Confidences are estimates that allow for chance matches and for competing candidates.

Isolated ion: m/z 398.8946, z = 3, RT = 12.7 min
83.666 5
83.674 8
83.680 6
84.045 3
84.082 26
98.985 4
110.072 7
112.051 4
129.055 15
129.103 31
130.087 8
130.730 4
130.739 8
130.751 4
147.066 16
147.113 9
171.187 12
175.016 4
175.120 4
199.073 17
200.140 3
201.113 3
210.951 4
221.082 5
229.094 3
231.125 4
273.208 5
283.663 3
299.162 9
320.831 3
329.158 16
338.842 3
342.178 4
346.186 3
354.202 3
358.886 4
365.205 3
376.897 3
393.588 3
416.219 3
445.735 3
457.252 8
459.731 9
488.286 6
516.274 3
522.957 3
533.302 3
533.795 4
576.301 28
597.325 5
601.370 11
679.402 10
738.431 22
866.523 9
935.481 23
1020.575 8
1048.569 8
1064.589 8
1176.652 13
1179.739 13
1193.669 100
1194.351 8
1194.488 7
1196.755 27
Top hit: GRDKHINNLK - 99%
PTMs: none
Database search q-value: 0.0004
From protein: Centrosomal protein of 85 kDa (CEP85, Q6P2H3)
Protein positions: 450-459
Measured neutral mass: 1193.662 Da
Residues the ladder does not order: G1-D3
Annotation:
147.113,y1
488.286,y4
601.370,y5
738.431,y6
866.523,y7
329.158,b3
457.252,b4
354.202,b6++
935.481,b8
1048.569,b9
129.103,y1-H2O
130.087,y1-NH3
576.301,b5-H2O
459.731,b8-NH3++
516.274,b9-NH3++
1020.575,a9
342.178,internal-INN
84.082,immonium K-NH3
110.072,immonium H

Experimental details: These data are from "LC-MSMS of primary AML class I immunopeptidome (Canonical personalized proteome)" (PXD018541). The sample is from Homo sapiens. Recorded for this sample: material: xenograft tumor from NSG mouse; clinical group: acute myeloid leukemia; extract: MHC class I peptides. Peptides analyzed as is, no protease digest. Run on Q Exactive HF.